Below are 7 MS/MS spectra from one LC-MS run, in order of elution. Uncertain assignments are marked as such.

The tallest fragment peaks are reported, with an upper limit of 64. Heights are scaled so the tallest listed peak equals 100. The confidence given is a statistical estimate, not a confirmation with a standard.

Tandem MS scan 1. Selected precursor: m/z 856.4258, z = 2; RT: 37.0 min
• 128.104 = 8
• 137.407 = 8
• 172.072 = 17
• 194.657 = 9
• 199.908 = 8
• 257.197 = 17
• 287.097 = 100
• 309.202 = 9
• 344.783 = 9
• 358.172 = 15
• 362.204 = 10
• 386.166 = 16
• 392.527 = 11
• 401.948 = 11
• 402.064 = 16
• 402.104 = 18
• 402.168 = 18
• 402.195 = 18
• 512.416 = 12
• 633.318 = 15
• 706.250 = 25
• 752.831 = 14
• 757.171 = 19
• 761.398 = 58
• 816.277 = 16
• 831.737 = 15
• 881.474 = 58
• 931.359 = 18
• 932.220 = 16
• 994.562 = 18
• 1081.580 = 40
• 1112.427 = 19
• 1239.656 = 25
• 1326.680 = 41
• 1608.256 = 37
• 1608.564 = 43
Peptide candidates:
- (cam)-GGDVSSASLSYDQLKK | unlikely, 35%
- something unlisted | likely, 65%
Interpreted peaks:
• 128.104 = 8 none
• 137.407 = 8 none
• 172.072 = 17 b2
• 194.657 = 9 none
• 199.908 = 8 none
• 257.197 = 17 y2-H2O
• 287.097 = 100 b3
• 309.202 = 9 none
• 344.783 = 9 none
• 358.172 = 15 a4
• 362.204 = 10 none
• 386.166 = 16 b4
• 392.527 = 11 none
• 401.948 = 11 none
• 402.064 = 16 none
• 402.104 = 18 none
• 402.168 = 18 none
• 402.195 = 18 none
• 512.416 = 12 none
• 633.318 = 15 none
• 706.250 = 25 none
• 752.831 = 14 none
• 757.171 = 19 none
• 761.398 = 58 none
• 816.277 = 16 none
• 831.737 = 15 none
• 881.474 = 58 y7
• 931.359 = 18 none
• 932.220 = 16 none
• 994.562 = 18 y8
• 1081.580 = 40 y9
• 1112.427 = 19 none
• 1239.656 = 25 y11
• 1326.680 = 41 y12
• 1608.256 = 37 none
• 1608.564 = 43 none

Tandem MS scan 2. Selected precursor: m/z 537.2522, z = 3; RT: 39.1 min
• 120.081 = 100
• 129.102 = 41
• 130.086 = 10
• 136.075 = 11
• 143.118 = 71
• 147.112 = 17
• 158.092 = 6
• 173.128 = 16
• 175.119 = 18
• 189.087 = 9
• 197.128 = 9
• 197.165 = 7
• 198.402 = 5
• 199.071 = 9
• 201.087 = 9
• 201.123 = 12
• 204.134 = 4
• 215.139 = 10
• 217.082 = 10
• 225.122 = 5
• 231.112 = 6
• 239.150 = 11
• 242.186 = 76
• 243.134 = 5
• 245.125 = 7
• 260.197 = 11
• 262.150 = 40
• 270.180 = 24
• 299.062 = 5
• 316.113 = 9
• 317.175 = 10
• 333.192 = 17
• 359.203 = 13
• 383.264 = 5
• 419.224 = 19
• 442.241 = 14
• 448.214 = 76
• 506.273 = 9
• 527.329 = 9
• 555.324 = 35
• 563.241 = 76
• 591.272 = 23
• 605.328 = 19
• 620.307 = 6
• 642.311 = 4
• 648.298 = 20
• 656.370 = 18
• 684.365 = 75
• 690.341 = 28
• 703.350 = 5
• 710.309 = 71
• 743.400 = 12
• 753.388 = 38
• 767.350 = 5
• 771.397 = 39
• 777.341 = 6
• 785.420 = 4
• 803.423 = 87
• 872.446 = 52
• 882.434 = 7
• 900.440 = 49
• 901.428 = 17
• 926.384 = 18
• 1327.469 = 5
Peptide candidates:
- (cam)-VRELESEFDGESR | possible, 55%
- VRE(cam)LESEFDGESR | unlikely, 15%
- something unlisted | unlikely, 30%
Same sequence; the site is what is uncertain.
Interpreted peaks, taking the likeliest candidate:
• 120.081 = 100 immonium F
• 129.102 = 41 a1
• 130.086 = 10 none
• 136.075 = 11 none
• 143.118 = 71 none
• 147.112 = 17 none
• 158.092 = 6 y1-NH3
• 173.128 = 16 none
• 175.119 = 18 y1
• 189.087 = 9 int. ES-CO
• 197.128 = 9 none
• 197.165 = 7 none
• 198.402 = 5 none
• 199.071 = 9 int. ES-H2O
• 201.087 = 9 none
• 201.123 = 12 none
• 204.134 = 4 none
• 215.139 = 10 int. EL-CO
• 217.082 = 10 int. ES
• 225.122 = 5 int. EL-H2O
• 231.112 = 6 none
• 239.150 = 11 none
• 242.186 = 76 none
• 243.134 = 5 int. EL
• 245.125 = 7 y2-NH3
• 260.197 = 11 none
• 262.150 = 40 y2
• 270.180 = 24 none
• 299.062 = 5 none
• 316.113 = 9 none
• 317.175 = 10 none
• 333.192 = 17 none
• 359.203 = 13 none
• 383.264 = 5 none
• 419.224 = 19 none
• 442.241 = 14 b3
• 448.214 = 76 y4
• 506.273 = 9 none
• 527.329 = 9 a4
• 555.324 = 35 b4
• 563.241 = 76 y5
• 591.272 = 23 none
• 605.328 = 19 none
• 620.307 = 6 none
• 642.311 = 4 none
• 648.298 = 20 none
• 656.370 = 18 a5
• 684.365 = 75 b5
• 690.341 = 28 none
• 703.350 = 5 none
• 710.309 = 71 y6
• 743.400 = 12 a6
• 753.388 = 38 b6-H2O
• 767.350 = 5 none
• 771.397 = 39 b6
• 777.341 = 6 none
• 785.420 = 4 none
• 803.423 = 87 none
• 872.446 = 52 a7
• 882.434 = 7 b7-H2O
• 900.440 = 49 b7
• 901.428 = 17 none
• 926.384 = 18 y8
• 1327.469 = 5 none

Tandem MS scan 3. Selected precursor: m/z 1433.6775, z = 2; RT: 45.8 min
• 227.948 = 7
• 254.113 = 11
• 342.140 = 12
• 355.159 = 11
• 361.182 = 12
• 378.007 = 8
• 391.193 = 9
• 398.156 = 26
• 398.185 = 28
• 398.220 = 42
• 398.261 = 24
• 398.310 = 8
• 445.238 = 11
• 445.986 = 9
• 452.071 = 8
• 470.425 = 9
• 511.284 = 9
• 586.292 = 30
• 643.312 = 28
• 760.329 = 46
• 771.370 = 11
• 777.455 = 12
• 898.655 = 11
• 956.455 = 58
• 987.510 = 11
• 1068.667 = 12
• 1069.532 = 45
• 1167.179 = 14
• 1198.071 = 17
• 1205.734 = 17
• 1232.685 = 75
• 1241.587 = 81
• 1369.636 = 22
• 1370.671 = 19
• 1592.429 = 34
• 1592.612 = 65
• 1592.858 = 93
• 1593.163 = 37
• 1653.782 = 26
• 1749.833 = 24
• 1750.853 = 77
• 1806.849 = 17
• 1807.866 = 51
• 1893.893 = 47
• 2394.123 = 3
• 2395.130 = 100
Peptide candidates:
- AGSSGIP(ox)GTTGASGPP(ox)GLQGDIGQQGPQGER | unlikely, 35%
- something unlisted | likely, 65%
Interpreted peaks:
• 227.948 = 7 none
• 254.113 = 11 none
• 342.140 = 12 b5-H2O
• 355.159 = 11 int. SGPP(ox)
• 361.182 = 12 y3
• 378.007 = 8 none
• 391.193 = 9 none
• 398.156 = 26 none
• 398.185 = 28 none
• 398.220 = 42 none
• 398.261 = 24 none
• 398.310 = 8 none
• 445.238 = 11 none
• 445.986 = 9 none
• 452.071 = 8 none
• 470.425 = 9 none
• 511.284 = 9 none
• 586.292 = 30 b7
• 643.312 = 28 b8
• 760.329 = 46 none
• 771.370 = 11 y7
• 777.455 = 12 none
• 898.655 = 11 none
• 956.455 = 58 y9
• 987.510 = 11 none
• 1068.667 = 12 none
• 1069.532 = 45 y10
• 1167.179 = 14 none
• 1198.071 = 17 none
• 1205.734 = 17 none
• 1232.685 = 75 none
• 1241.587 = 81 y12
• 1369.636 = 22 y13
• 1370.671 = 19 none
• 1592.429 = 34 none
• 1592.612 = 65 none
• 1592.858 = 93 none
• 1593.163 = 37 none
• 1653.782 = 26 none
• 1749.833 = 24 y17
• 1750.853 = 77 none
• 1806.849 = 17 y18
• 1807.866 = 51 none
• 1893.893 = 47 y19
• 2394.123 = 3 y25
• 2395.130 = 100 none

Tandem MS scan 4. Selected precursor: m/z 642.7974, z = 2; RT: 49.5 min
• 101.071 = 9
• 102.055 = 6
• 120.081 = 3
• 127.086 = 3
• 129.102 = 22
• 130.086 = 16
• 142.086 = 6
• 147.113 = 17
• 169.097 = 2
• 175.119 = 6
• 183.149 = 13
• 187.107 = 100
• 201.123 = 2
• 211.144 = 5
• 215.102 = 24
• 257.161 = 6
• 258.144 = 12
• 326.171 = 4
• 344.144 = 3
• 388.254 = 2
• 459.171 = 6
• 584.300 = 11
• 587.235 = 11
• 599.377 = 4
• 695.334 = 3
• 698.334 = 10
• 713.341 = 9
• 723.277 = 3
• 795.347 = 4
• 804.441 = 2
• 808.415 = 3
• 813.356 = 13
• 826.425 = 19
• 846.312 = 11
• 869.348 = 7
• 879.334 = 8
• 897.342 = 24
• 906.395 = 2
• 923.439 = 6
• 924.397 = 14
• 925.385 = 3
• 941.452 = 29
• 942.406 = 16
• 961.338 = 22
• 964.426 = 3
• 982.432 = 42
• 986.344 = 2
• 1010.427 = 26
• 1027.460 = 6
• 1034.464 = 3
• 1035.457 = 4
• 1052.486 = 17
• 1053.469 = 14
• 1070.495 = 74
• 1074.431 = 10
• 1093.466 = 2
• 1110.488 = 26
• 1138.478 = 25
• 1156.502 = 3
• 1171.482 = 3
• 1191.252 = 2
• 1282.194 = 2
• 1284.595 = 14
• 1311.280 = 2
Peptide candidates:
- DVEDLESSLQK plus a sodium ion in place of a proton (+21.982 Da), site not determined | probable, 90%
Interpreted peaks:
• 101.071 = 9 immonium Q
• 102.055 = 6 immonium E
• 120.081 = 3 none
• 127.086 = 3 none
• 129.102 = 22 y1-H2O
• 130.086 = 16 y1-NH3
• 142.086 = 6 none
• 147.113 = 17 y1
• 169.097 = 2 none
• 175.119 = 6 none
• 183.149 = 13 none
• 187.107 = 100 a2
• 201.123 = 2 int. SL
• 211.144 = 5 none
• 215.102 = 24 b2
• 257.161 = 6 y2-H2O
• 258.144 = 12 y2-NH3
• 326.171 = 4 none
• 344.144 = 3 b3
• 388.254 = 2 y3
• 459.171 = 6 b4
• 584.300 = 11 none
• 587.235 = 11 none
• 599.377 = 4 none
• 695.334 = 3 y6-H2O
• 698.334 = 10 none
• 713.341 = 9 y6
• 723.277 = 3 b6
• 795.347 = 4 none
• 804.441 = 2 none
• 808.415 = 3 y7-H2O
• 813.356 = 13 none
• 826.425 = 19 y7
• 846.312 = 11 none
• 869.348 = 7 a8
• 879.334 = 8 b8-H2O
• 897.342 = 24 b8
• 906.395 = 2 none
• 923.439 = 6 y8-H2O
• 924.397 = 14 none
• 925.385 = 3 none
• 941.452 = 29 y8
• 942.406 = 16 none
• 961.338 = 22 none
• 964.426 = 3 none
• 982.432 = 42 a9
• 986.344 = 2 none
• 1010.427 = 26 b9
• 1027.460 = 6 none
• 1034.464 = 3 none
• 1035.457 = 4 none
• 1052.486 = 17 y9-H2O
• 1053.469 = 14 y9-NH3
• 1070.495 = 74 y9
• 1074.431 = 10 none
• 1093.466 = 2 none
• 1110.488 = 26 a10
• 1138.478 = 25 b10
• 1156.502 = 3 none
• 1171.482 = 3 none
• 1191.252 = 2 none
• 1282.194 = 2 none
• 1284.595 = 14 parent
• 1311.280 = 2 none

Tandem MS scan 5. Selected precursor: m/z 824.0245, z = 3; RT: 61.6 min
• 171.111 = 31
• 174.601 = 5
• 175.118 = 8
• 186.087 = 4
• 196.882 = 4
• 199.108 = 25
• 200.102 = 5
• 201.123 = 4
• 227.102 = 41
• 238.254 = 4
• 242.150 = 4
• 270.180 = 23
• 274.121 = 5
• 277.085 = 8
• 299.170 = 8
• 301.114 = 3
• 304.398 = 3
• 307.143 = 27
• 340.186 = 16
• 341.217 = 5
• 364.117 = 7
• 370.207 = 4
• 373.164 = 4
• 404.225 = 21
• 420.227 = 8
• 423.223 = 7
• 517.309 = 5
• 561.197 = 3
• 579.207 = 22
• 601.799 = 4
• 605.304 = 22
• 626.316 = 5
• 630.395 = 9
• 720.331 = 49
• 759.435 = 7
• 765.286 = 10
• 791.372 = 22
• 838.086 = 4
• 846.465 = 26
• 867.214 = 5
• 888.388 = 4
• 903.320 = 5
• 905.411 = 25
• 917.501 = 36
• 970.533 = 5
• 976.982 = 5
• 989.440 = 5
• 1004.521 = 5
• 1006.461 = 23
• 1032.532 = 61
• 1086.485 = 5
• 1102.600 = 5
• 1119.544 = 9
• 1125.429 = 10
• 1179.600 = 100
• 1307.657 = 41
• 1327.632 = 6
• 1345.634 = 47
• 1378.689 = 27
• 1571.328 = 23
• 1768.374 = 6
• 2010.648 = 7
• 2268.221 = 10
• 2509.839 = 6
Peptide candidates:
- M(ox)ESSQWC(cam)SLPELTNAN(deam)GQLC(cam)K | confident, 99%
Interpreted peaks:
• 171.111 = 31 none
• 174.601 = 5 none
• 175.118 = 8 none
• 186.087 = 4 none
• 196.882 = 4 none
• 199.108 = 25 none
• 200.102 = 5 none
• 201.123 = 4 none
• 227.102 = 41 none
• 238.254 = 4 none
• 242.150 = 4 none
• 270.180 = 23 none
• 274.121 = 5 none
• 277.085 = 8 b2
• 299.170 = 8 int. GQL
• 301.114 = 3 int. NAN(deam)
• 304.398 = 3 none
• 307.143 = 27 y2
• 340.186 = 16 int. LPE
• 341.217 = 5 none
• 364.117 = 7 b3
• 370.207 = 4 none
• 373.164 = 4 none
• 404.225 = 21 none
• 420.227 = 8 y3
• 423.223 = 7 none
• 517.309 = 5 none
• 561.197 = 3 b5-H2O
• 579.207 = 22 b5
• 601.799 = 4 none
• 605.304 = 22 y5
• 626.316 = 5 int. PELTNA
• 630.395 = 9 none
• 720.331 = 49 y6
• 759.435 = 7 none
• 765.286 = 10 b6
• 791.372 = 22 y7
• 838.086 = 4 none
• 846.465 = 26 none
• 867.214 = 5 none
• 888.388 = 4 y8-NH3
• 903.320 = 5 none
• 905.411 = 25 y8
• 917.501 = 36 none
• 970.533 = 5 none
• 976.982 = 5 none
• 989.440 = 5 y9-NH3
• 1004.521 = 5 none
• 1006.461 = 23 y9
• 1032.532 = 61 none
• 1086.485 = 5 none
• 1102.600 = 5 none
• 1119.544 = 9 y10
• 1125.429 = 10 b9
• 1179.600 = 100 none
• 1307.657 = 41 none
• 1327.632 = 6 y12-H2O
• 1345.634 = 47 y12
• 1378.689 = 27 none
• 1571.328 = 23 none
• 1768.374 = 6 none
• 2010.648 = 7 none
• 2268.221 = 10 none
• 2509.839 = 6 none

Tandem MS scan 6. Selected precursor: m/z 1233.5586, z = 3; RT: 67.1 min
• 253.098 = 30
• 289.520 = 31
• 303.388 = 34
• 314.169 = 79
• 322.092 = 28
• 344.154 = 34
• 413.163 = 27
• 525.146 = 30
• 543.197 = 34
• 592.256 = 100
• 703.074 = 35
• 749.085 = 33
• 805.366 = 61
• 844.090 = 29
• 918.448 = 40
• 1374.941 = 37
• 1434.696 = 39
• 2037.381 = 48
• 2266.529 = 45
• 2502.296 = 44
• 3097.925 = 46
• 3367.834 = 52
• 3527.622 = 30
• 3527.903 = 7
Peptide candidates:
- DVVFYQVNPAEDPNDESTSTIDNTQINVNDDTK at M+1 | possible, 55%
- something unlisted | possible, 45%
Interpreted peaks:
• 253.098 = 30 none
• 289.520 = 31 none
• 303.388 = 34 none
• 314.169 = 79 b3
• 322.092 = 28 none
• 344.154 = 34 int. NTQ
• 413.163 = 27 int. PAED
• 525.146 = 30 none
• 543.197 = 34 none
• 592.256 = 100 y5
• 703.074 = 35 none
• 749.085 = 33 none
• 805.366 = 61 y7
• 844.090 = 29 none
• 918.448 = 40 y8
• 1374.941 = 37 none
• 1434.696 = 39 none
• 2037.381 = 48 none
• 2266.529 = 45 none
• 2502.296 = 44 none
• 3097.925 = 46 none
• 3367.834 = 52 none
• 3527.622 = 30 none
• 3527.903 = 7 none

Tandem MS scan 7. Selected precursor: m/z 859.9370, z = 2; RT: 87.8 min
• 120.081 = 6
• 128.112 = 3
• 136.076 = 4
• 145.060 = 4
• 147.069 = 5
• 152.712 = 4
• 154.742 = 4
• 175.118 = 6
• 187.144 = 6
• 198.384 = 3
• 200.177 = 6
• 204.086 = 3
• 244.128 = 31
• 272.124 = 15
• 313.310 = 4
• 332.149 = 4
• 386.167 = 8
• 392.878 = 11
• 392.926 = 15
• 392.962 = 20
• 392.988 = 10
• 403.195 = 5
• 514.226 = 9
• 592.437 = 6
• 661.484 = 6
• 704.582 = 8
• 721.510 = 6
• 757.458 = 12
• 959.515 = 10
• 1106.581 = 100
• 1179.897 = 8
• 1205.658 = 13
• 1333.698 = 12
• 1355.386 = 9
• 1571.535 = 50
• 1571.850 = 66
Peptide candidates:
- (cam)-DVNQVFSDIQELVR | likely, 65%
- something unlisted | unlikely, 35%
Interpreted peaks:
• 120.081 = 6 immonium F
• 128.112 = 3 none
• 136.076 = 4 none
• 145.060 = 4 a1
• 147.069 = 5 none
• 152.712 = 4 none
• 154.742 = 4 none
• 175.118 = 6 y1
• 187.144 = 6 none
• 198.384 = 3 none
• 200.177 = 6 none
• 204.086 = 3 none
• 244.128 = 31 a2
• 272.124 = 15 b2
• 313.310 = 4 none
• 332.149 = 4 none
• 386.167 = 8 b3
• 392.878 = 11 none
• 392.926 = 15 none
• 392.962 = 20 none
• 392.988 = 10 none
• 403.195 = 5 none
• 514.226 = 9 b4
• 592.437 = 6 none
• 661.484 = 6 none
• 704.582 = 8 none
• 721.510 = 6 none
• 757.458 = 12 y6
• 959.515 = 10 y8
• 1106.581 = 100 y9
• 1179.897 = 8 none
• 1205.658 = 13 y10
• 1333.698 = 12 y11
• 1355.386 = 9 none
• 1571.535 = 50 none
• 1571.850 = 66 none

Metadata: The sample material stems from Schistosoma mansoni. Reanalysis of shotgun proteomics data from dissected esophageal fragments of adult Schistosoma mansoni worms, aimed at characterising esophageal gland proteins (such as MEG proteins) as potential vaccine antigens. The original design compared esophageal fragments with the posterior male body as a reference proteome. The sample: material: esophageal fragment of adult worm; time: adult, 45 days after mouse infection. Digestion enzyme: trypsin. What were the spectra measured on? Q Exactive HF.